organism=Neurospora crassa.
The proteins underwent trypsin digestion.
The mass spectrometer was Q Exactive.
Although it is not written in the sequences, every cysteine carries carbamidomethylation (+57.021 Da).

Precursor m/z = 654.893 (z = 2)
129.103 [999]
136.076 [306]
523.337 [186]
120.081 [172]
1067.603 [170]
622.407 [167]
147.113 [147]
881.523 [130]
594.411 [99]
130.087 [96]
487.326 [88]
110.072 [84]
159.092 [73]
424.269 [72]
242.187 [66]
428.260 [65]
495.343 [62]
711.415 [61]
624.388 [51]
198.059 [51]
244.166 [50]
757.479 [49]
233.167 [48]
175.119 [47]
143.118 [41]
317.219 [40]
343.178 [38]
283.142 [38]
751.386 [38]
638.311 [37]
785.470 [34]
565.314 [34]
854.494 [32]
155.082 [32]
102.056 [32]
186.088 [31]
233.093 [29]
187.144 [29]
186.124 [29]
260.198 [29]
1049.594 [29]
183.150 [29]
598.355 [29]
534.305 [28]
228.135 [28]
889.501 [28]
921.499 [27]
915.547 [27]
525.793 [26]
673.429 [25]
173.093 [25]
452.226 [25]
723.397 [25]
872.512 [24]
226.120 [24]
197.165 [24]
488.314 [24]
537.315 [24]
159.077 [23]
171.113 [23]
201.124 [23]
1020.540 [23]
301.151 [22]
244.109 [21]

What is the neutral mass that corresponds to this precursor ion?
Take the m/z, subtract 1.00728, multiply what remains by 2, and you get 1307.771 Da.

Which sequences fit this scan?
#1 IKWGLSHGIGLK, probability 99%

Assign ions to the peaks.
110.072 is immonium H | 129.103 is y1-H2O | 130.087 is y1-NH3 | 147.113 is y1 | 159.092 is immonium W | 228.135 is int(GIG) | 242.187 is b2 | 260.198 is y2 | 317.219 is y3 | 487.326 is y5 | 525.793 is y10-NH3^2 | 534.305 is y10^2 | 598.355 is y11^2 | 624.388 is y6 | 711.415 is y7 | 881.523 is y9 | 1049.594 is b10 | 1067.603 is y10

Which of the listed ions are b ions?
b2 and b10.

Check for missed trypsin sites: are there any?
1 missed, following K2.